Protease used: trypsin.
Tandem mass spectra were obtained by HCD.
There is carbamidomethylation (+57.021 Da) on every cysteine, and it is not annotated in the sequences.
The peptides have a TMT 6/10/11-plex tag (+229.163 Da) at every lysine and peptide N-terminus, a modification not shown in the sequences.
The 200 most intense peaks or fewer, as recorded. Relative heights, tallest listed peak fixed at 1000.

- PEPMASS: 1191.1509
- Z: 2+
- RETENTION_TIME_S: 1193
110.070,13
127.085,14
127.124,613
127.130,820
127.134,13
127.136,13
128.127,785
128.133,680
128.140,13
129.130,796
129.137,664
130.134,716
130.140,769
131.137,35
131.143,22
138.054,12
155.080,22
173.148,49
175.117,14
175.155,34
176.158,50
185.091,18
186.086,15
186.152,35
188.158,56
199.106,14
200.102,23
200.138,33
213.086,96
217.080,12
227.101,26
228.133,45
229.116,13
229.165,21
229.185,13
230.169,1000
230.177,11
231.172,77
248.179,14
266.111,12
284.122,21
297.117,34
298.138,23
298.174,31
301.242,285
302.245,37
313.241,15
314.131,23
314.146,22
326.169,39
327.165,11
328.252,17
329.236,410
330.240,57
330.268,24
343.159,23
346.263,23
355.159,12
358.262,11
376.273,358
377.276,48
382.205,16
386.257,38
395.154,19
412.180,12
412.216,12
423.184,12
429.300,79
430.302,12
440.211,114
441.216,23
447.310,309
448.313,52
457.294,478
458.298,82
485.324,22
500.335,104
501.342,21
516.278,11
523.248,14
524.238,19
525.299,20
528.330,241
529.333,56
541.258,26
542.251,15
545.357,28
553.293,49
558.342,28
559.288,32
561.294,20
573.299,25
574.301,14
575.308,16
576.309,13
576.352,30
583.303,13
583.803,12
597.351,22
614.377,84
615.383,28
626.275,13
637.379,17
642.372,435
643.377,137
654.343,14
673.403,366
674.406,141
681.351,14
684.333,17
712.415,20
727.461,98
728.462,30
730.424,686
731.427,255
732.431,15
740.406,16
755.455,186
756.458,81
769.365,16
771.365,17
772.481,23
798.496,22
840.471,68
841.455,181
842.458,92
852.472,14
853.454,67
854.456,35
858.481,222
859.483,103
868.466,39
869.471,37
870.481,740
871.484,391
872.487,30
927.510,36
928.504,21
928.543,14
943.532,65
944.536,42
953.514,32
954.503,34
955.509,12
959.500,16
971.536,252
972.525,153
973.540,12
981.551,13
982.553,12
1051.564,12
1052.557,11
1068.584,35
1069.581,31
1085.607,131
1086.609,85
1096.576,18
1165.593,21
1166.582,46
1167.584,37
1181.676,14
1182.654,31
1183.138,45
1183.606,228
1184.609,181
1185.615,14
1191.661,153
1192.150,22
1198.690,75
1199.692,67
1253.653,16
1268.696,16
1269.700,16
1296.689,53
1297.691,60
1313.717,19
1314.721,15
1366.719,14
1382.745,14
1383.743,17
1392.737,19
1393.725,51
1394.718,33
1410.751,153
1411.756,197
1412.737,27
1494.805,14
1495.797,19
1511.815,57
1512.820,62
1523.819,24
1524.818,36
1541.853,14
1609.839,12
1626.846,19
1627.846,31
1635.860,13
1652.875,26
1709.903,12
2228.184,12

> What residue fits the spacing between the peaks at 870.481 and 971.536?
Subtraction gives 101.055, which matches the residue mass of threonine (T) (101.048).

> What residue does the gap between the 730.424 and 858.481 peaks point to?
Gap: 128.057 | Match: glutamine (Q) | Residue mass: 128.059

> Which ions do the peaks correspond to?
127.09	GP-CO internal
127.12	tag reporter
127.13	tag reporter
127.13	tag reporter
127.14	tag reporter
128.13	tag reporter
128.13	tag reporter
128.14	tag reporter
129.13	tag reporter
129.14	tag reporter
130.13	tag reporter
130.14	tag reporter
131.14	tag reporter
131.14	tag reporter
155.08	GP internal
185.09	PD-CO internal
186.09	AN internal
199.11	TP internal
200.10	QA internal
200.14	NL-CO internal
213.09	PD internal
217.08	DT internal
227.10	PE internal
228.13	NL internal
229.12	LD internal
230.17	whole tag
231.17	whole tag isotope
266.11	GPE-H2O internal
284.12	GPE internal
298.14	PEA internal
301.24	a1
302.25	a1 isotope
314.13	DTP internal
314.15	QAN internal
326.17	PDI internal
329.24	b1
330.24	b1 isotope
343.16	NLD internal
355.16	GPEA internal
358.26	y1-H2O
376.27	y1
377.28	y1 isotope
412.18	QGPE internal
429.30	a2
430.30	a2 isotope
440.21	PDIN internal
441.22	PDIN internal isotope
447.31	y2
448.31	y2 isotope
457.29	b2
458.30	b2 isotope
500.34	a3
501.34	a3 isotope
528.33	b3
529.33	b3 isotope
553.29	PDINI internal
558.34	y3-H2O
576.35	y3
614.38	a4
615.38	a4 isotope
642.37	b4
643.38	b4 isotope
673.40	y4
674.41	y4 isotope
681.35	PDINIQ internal
712.42	y5-H2O
727.46	a5
728.46	a5 isotope
730.42	y5
731.43	y5 isotope
732.43	y5 2nd isotope
755.46	b5
756.46	b5 isotope
840.47	y6-H2O
841.46	y6-NH3
842.46	y6-NH3 isotope
852.47	b6-H2O
853.45	b6-NH3
854.46	b6-NH3 isotope
858.48	y6
859.48	y6 isotope
870.48	b6
871.48	b6 isotope
872.49	b6 2nd isotope
943.53	a7
944.54	a7 isotope
953.51	b7-H2O
954.50	b7-NH3
955.51	b7-NH3 isotope
971.54	b7
1068.58	b8
1069.58	b8 isotope
1085.61	y8
1086.61	y8 isotope
1165.59	b9-H2O
1166.58	b9-NH3
1167.58	b9-NH3 isotope
1183.61	b9
1184.61	b9 isotope
1185.62	b9 2nd isotope
1198.69	y9
1199.69	y9 isotope
1268.70	a10
1269.70	a10 isotope
1296.69	b10
1297.69	b10 isotope
1313.72	y10
1314.72	y10 isotope
1511.82	y12
1512.82	y12 isotope
1523.82	b12
1524.82	b12 isotope
1626.85	y13
1627.85	y13 isotope

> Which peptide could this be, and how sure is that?
VQANLDTPDINIQGPEAK
Estimated confidence: confident, 99%

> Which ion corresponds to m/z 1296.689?
The identity of the m/z 1296.689 peak is b10: the first 10 residues (VQANLDTPDI), charge 1+.

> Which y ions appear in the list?
y1, y2, y3, y4, y5, y6, y8, y9, y10, y12 and y13.

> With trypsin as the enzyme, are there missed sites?
No missed sites.